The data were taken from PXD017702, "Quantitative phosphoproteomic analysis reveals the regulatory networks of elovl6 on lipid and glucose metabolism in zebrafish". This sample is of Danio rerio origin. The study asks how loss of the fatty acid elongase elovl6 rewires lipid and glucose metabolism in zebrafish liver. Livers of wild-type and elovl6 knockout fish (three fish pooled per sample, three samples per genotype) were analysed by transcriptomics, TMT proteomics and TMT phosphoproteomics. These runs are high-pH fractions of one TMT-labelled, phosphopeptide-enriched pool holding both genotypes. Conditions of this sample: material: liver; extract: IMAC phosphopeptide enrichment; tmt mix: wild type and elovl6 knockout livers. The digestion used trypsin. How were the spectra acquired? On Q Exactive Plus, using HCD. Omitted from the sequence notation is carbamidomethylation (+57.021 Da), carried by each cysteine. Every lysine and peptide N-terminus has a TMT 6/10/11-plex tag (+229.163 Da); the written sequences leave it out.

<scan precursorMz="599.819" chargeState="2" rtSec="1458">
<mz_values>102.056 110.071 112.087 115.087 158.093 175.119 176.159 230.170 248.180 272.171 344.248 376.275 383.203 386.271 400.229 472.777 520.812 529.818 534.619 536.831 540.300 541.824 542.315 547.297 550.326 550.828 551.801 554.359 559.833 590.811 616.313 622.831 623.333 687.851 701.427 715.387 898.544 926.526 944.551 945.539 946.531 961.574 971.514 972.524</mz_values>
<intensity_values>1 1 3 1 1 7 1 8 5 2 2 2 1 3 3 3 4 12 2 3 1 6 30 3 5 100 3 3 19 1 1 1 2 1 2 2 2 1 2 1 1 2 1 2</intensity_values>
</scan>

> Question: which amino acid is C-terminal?
Arginine, written R.

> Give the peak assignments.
[(175.119, "y1"), (400.229, "y4"), (547.297, "y5"), (386.271, "b1"), (158.093, "y1-NH3"), (383.203, "y4-NH3"), (616.313, "y6-H3PO4"), (715.387, "y7-H3PO4"), (554.359, "b3-H3PO4"), (701.427, "b4-H3PO4"), (926.526, "b7-H3PO4"), (550.828, "prec-H3PO4++"), (590.811, "prec-H2O++"), (112.087, "R-NH3 immonium"), (230.170, "whole tag")]

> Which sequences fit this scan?
  RVS[Phospho]FPGAR - almost certain